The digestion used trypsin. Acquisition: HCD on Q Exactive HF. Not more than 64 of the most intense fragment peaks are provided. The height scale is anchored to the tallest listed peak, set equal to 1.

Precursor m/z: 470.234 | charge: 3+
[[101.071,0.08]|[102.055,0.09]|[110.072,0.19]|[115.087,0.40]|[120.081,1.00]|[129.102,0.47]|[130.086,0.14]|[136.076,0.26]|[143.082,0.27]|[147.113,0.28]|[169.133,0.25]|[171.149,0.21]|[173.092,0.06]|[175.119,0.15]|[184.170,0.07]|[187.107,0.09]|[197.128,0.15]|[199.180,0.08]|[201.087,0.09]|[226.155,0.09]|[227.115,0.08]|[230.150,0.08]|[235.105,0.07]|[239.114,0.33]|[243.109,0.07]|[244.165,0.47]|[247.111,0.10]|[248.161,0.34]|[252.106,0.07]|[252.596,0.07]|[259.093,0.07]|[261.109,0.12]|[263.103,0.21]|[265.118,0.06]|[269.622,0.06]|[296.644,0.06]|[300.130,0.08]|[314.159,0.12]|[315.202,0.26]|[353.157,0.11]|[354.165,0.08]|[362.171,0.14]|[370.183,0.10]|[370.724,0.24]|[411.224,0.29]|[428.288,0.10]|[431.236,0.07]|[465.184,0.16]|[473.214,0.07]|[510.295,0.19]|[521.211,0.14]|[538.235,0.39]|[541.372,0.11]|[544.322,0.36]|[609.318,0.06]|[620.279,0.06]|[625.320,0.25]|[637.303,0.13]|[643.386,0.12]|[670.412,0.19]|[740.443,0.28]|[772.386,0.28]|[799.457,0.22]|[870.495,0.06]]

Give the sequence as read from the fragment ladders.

Charge 3+ and m/z 470.234 put the neutral mass of the precursor at 1407.680 Da.

y series, read from the C-terminus, starting from water plus a proton (19.018):
y1 147.113: +128.095 = K
y2 248.161: +101.048 = T
y3 411.224: +163.063 = Y
y4 510.295: +99.071 = V
y5 625.320: +115.025 = D
y6 772.386: +147.066 = F
Delta mass, final y ion to intact peptide (MH+): 636.30 = a gap that this step does not resolve

Reading from the N-terminal end, the b series starts at a proton (1.007):
b2 239.114: +238.107 = a gap (could be H + T, in either order)
b3 353.157: +114.043 = N
b5 538.235: +185.078 = a gap (could be A + N, or G + Q, in either order)
b6 637.303: +99.068 = V

Partial sequence: <gap 238.107>N<gap 185.078>VFDVYTK.

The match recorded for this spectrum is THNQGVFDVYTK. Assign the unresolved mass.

- TH: calculated 238.107, observed 238.107
- QG: calculated 185.080, observed 185.078
The whole peptide comes to 1407.678 Da, against 1407.680 measured.

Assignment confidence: 0.99
Peak assignments: 101.071 = imm(Q), 110.072 = imm(H), 120.081 = imm(F), 129.102 = y1-H2O+, 130.086 = y1-NH3+, 136.076 = imm(Y), 147.113 = y1+, 230.150 = y2-H2O+, 235.105 = FD-CO internal, 239.114 = b2+, 243.109 = NQ internal, 248.161 = y2+, 261.109 = b5-NH3++, 263.103 = FD internal, 265.118 = YT internal, 269.622 = b5++, 300.130 = NQG internal, 353.157 = b3+, 362.171 = VFD internal, 411.224 = y3+, 510.295 = y4+, 521.211 = b5-NH3+, 538.235 = b5+, 620.279 = b6-NH3+, 625.320 = y5+, 637.303 = b6+, 772.386 = y6+